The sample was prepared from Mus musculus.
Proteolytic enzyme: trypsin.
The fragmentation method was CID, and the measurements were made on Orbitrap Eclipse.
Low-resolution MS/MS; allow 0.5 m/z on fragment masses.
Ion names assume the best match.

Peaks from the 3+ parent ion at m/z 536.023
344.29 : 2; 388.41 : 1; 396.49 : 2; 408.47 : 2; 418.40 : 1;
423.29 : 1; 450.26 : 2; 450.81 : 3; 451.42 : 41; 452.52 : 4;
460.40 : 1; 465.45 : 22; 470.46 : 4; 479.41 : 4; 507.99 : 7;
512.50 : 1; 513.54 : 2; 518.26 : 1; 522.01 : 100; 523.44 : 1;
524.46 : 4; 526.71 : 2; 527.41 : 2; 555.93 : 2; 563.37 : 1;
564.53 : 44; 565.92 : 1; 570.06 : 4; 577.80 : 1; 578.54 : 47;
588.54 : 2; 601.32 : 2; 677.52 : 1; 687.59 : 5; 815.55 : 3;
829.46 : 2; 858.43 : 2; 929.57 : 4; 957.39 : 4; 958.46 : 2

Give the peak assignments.
m/z 451.42: y1+
m/z 564.53: y2+
m/z 687.59: b4+
m/z 815.55: b5+
m/z 408.47: b5++
m/z 929.57: b6+
m/z 465.45: b6++
m/z 522.01: b7++
m/z 578.54: b8++
m/z 452.52: y1+ iso1

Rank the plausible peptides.
(+304.21)-LIGVQNLLK(+304.21) - 99%

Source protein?
Spectrin alpha chain, non-erythrocytic 1 (Sptan1, P16546), residues 816 to 824.

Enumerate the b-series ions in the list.
b4, b5, b6, b7 and b8.

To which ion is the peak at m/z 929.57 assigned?
m/z 929.57 is labelled b6+, which refers to the first 6 residues (LIGVQN), charge 1+.